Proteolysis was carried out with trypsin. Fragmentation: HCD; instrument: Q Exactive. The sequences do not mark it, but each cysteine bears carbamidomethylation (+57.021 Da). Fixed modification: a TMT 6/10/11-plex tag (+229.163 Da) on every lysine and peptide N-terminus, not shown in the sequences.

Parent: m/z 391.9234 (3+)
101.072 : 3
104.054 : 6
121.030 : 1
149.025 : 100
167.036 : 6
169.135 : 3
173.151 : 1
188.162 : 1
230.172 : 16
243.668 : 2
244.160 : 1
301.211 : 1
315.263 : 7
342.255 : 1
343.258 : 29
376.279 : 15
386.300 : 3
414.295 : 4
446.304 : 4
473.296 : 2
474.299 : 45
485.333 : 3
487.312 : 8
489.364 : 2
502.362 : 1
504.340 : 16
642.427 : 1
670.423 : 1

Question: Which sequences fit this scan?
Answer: LMVPAGK
Confidence: 90%

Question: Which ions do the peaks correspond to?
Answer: 104.054 (immonium M) | 230.172 (cleaved tag) | 244.160 (y3-NH3(2+)) | 315.263 (a1) | 343.258 (b1) | 376.279 (y1) | 446.304 (a2) | 474.299 (b2) | 487.312 (y3-NH3) | 504.340 (y3) | 642.427 (a4) | 670.423 (b4)

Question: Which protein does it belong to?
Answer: Dehydrogenase/reductase SDR family member 1 (Dhrs1, Q99L04, Mus musculus), residues 137 to 143.